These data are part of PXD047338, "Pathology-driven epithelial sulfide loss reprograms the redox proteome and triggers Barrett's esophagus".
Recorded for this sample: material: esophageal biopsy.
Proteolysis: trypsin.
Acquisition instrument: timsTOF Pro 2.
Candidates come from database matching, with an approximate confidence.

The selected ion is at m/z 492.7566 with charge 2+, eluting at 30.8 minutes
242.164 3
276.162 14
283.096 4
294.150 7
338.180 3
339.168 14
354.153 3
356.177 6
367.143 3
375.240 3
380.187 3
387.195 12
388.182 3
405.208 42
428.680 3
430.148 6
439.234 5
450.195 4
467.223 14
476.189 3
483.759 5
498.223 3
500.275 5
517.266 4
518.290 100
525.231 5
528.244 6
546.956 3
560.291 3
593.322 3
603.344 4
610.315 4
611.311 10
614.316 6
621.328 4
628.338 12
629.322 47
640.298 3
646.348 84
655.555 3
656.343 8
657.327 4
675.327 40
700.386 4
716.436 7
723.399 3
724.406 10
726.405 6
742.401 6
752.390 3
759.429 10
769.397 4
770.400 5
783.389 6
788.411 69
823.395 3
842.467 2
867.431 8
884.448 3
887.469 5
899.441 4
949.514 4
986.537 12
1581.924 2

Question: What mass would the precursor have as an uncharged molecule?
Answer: Applying (m/z − 1.00728) × 2 yields 983.499 Da.

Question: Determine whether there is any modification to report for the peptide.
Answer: The answer is yes: cyclisation to pyroglutamate on the N-terminus.

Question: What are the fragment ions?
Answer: 276.162 = y2, 405.208 = y3, 518.290 = y4, 646.348 = y5, 759.429 = y6, 339.168 = b3, 467.223 = b4, 387.195 = y3-H2O, 388.182 = y3-NH3, 500.275 = y4-H2O, 628.338 = y5-H2O, 629.322 = y5-NH3, 742.401 = y6-NH3, 450.195 = b4-NH3, 483.759 = parent-H2O++

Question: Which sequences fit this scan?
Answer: [Gln->pyro-Glu]-QNLQLETR
Match probability: 99%

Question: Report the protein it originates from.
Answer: Periplakin (PPL, O60437), residues 1573 to 1580.